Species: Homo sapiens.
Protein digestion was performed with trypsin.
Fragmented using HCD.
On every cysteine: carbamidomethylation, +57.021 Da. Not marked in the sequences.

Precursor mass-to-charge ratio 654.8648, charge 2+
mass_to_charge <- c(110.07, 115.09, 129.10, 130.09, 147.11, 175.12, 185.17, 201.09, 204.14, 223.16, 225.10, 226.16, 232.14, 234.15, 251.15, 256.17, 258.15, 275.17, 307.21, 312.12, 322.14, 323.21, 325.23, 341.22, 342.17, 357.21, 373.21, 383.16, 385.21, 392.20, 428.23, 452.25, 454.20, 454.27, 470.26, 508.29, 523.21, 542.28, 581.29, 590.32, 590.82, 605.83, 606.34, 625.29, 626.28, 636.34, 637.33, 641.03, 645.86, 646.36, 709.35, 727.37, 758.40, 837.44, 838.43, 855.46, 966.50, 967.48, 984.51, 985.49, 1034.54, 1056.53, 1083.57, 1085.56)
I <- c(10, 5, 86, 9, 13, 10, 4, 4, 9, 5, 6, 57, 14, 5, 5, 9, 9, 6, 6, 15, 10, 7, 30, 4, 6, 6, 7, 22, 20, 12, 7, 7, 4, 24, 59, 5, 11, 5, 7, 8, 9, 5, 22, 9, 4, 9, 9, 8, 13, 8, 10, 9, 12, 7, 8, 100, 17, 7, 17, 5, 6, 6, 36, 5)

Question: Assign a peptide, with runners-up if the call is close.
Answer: PKVEPPKEEQK [0.99]

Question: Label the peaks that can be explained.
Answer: y1 +K at 147.11; y2 +Q at 275.17; y6 at 758.40; y7 +P at 855.46; y7^2+ at 428.23; y8 +E at 984.51; y9 +V at 1083.57; y9^2+ at 542.28; y10^2+ +K at 606.34; b2 +PK at 226.16; b3 +V at 325.23; b4 +E at 454.27; y1-H2O at 129.10; y1-NH3 at 130.09; y2-NH3 at 258.15; y7-H2O at 837.44; y7-NH3 at 838.43; y8-H2O at 966.50; y8-NH3 at 967.48; b3-H2O at 307.21; precursor-H2O^2+ at 645.86; precursor-NH3^2+ at 646.36; int PPK at 323.21; int KVE at 357.21; int EPPK at 452.25; int PPKEE at 581.29; int PPKEEQ at 709.35

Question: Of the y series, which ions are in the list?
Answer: y1, y2, y6, y7, y8, y9 and y10.

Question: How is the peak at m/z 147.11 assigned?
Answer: The ion at m/z 147.11 is y1, corresponding to the last residue (K), charge 1+.

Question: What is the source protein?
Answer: Heat shock 70 kDa protein 4 (HSPA4, P34932), residues 788 to 798.

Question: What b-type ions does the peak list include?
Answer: b2, b3 and b4.